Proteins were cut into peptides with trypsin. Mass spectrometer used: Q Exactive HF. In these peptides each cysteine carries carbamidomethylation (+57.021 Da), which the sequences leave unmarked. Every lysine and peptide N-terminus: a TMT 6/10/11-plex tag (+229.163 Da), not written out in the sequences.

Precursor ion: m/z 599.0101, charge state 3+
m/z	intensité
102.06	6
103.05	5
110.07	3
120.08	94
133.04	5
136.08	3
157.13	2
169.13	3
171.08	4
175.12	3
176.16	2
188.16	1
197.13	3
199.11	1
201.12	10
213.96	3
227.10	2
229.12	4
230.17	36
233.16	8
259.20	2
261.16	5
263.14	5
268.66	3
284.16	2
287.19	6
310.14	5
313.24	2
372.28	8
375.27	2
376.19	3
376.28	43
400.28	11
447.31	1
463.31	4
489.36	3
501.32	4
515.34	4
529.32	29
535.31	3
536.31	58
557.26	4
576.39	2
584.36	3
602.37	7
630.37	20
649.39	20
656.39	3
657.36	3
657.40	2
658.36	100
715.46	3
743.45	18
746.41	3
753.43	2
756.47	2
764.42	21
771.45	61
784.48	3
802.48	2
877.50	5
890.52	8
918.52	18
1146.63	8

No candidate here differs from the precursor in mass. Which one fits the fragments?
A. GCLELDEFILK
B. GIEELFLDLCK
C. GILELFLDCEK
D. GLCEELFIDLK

Answer B: GIEELFLDLCK.

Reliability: 99%
What each peak is: 376.28 -> y1+, 536.31 -> y2+, 268.66 -> y2++, 649.39 -> y3+, 764.42 -> y4+, 877.50 -> y5+, 287.19 -> b1+, 400.28 -> b2+, 529.32 -> b3+, 658.36 -> b4+, 771.45 -> b5+, 918.52 -> b6+, 1146.63 -> b8+, 746.41 -> y4-H2O+, 753.43 -> b5-H2O+, 259.20 -> a1+, 372.28 -> a2+, 501.32 -> a3+, 630.37 -> a4+, 743.45 -> a5+, 890.52 -> a6+, 201.12 -> int(LD-CO), 229.12 -> int(LD), 233.16 -> int(LF-CO), 261.16 -> int(LF), 376.19 -> int(FLD), 102.06 -> imm. E, 120.08 -> imm. F, 133.04 -> imm. C(cam), 230.17 -> cleaved tag